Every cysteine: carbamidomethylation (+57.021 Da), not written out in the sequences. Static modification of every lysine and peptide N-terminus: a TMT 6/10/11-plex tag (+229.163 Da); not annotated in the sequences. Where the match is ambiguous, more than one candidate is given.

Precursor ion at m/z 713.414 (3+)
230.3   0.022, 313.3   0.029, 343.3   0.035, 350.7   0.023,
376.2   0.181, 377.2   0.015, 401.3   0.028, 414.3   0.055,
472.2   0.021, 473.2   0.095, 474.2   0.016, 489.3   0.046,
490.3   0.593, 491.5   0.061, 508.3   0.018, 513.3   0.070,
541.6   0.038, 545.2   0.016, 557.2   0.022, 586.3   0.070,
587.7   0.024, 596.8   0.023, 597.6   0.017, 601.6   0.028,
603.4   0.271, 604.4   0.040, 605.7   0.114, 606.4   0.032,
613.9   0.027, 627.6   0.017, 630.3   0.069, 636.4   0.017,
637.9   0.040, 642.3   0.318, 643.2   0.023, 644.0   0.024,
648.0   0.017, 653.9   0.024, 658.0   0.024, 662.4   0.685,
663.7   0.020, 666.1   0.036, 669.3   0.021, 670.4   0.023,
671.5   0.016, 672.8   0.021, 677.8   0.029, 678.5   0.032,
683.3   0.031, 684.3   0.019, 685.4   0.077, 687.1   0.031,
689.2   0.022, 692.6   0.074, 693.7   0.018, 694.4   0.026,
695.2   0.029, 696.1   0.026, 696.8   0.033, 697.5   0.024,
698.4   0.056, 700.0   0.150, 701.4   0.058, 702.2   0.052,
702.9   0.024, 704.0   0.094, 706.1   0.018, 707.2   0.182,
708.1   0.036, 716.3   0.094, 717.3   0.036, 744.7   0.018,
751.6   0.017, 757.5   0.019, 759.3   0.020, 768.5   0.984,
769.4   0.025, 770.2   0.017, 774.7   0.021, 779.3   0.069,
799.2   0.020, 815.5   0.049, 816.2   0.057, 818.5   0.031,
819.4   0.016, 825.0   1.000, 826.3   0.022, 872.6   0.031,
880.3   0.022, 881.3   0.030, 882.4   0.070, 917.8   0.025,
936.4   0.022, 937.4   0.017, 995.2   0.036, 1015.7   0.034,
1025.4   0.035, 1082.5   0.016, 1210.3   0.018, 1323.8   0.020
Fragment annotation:
376.2 y1+
490.3 y2+
603.4 y3+
716.3 y4+
815.5 y5+
779.3 b4+
880.3 b5+
1082.5 b7+
605.7 b8++
662.4 b9++
768.5 b11++
825.0 b12++
473.2 y2-NH3+
707.2 precursor-H2O+++
377.2 y1+ M+1
474.2 y2-NH3+ M+1
491.5 y2+ M+1
604.4 y3+ M+1
717.3 y4+ M+1
Rank 1: YCILTDSQLVLLNK, high, 99%
Mods: only the fixed ones
Explained intensity: 61%
From protein: RAS protein activator like 2 (Rasal2, E9PW37)
Precursor neutral mass: 2137.220 Da
Residues whose order the peaks leave open: Y1-L4, D6-S7

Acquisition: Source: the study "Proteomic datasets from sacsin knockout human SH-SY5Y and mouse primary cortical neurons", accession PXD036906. The sample comes from Mus musculus. Peptides were produced with trypsin as the protease. The data were collected using CID fragmentation. MS2 resolution: low (0.5 m/z tolerance).